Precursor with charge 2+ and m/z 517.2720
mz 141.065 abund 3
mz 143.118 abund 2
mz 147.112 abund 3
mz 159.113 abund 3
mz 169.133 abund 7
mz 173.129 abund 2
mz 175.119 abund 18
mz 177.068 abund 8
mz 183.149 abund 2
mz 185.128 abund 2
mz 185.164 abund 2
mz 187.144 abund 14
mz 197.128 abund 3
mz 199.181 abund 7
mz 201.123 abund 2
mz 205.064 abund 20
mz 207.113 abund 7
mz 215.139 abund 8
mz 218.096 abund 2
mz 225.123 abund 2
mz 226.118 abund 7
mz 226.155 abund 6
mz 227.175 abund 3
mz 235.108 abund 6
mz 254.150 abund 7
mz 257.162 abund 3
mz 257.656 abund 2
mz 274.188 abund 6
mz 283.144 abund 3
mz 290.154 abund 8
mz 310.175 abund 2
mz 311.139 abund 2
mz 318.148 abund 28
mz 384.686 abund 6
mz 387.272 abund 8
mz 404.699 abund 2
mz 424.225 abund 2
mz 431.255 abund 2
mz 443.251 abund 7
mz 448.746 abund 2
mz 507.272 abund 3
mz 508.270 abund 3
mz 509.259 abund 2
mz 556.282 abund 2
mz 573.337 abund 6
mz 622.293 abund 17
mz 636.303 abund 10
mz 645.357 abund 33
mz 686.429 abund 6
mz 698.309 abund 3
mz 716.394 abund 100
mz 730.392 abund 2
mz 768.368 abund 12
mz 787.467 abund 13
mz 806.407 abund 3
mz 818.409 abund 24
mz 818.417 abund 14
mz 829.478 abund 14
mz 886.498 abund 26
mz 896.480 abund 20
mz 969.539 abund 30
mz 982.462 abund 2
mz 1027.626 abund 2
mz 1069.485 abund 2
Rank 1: no reliable match

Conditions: The analysed material came from Homo sapiens. Experimental condition: strain: HCT116; material: cells; treatment: doxorubicin and biotin; dose: doxorubicin 1 µM; biotin 50 µM; time: 24 h; medium: McCoy's 5A with dialyzed FBS; extract: streptavidin enrichment of biotinylated proteins. enzyme=trypsin. Acquisition was done on Q Exactive. The peak lists were processed by MaxQuant, which moves fragments of known charge to their 1+ m/z.